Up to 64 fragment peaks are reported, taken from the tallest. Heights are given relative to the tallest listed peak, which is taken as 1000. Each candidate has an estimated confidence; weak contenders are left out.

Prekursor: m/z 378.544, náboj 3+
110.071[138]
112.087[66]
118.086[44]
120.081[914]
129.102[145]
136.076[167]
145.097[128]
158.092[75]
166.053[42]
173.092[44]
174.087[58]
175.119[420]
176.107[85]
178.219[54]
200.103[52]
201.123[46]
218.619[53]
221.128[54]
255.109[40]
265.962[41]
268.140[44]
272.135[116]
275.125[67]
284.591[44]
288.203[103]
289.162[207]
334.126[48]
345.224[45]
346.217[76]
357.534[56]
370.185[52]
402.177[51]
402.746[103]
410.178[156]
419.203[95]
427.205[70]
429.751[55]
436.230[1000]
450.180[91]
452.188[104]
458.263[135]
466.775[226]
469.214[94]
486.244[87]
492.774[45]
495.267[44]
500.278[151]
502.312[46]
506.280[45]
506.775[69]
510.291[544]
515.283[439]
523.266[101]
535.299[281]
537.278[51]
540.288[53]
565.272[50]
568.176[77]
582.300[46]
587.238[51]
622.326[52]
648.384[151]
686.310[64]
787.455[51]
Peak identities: 175.119 = y1 +R; 289.162 = y2 +N; 436.230 = y3 +F; 218.619 = y3 2+; 535.299 = y4 +V; 648.384 = y5 +L; 402.746 = y6 2+ +R; 466.775 = y7 2+ +Q; 510.291 = y8 2+ +S; 486.244 = b4; 158.092 = y1-NH3; 272.135 = y2-NH3; 419.203 = y3-NH3; 787.455 = y6-NH3; 458.263 = y7-NH3 2+; 469.214 = b4-NH3; 582.300 = b5-NH3; 174.087 = a2; 112.087 = immonium R-NH3; 120.081 = immonium F
Proposed sequence: NSQRLVFNR, high
Formula: C48H80N18O14 | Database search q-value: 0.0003 | Source protein: Plasma serine protease inhibitor (SERPINA5, P05154) | Residues: 378-386 | Species: Homo sapiens | Observed mass: 1132.610 Da | Stretches of unproven order: none

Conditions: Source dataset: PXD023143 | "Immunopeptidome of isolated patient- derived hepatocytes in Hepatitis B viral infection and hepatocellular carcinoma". The material is from Homo sapiens. Sample conditions: extract: HLA-I bound peptides (immunoprecipitation). Take into account that no protease digestion was applied to these peptides. Tandem mass spectra were obtained on Orbitrap Fusion Lumos by means of HCD fragmentation.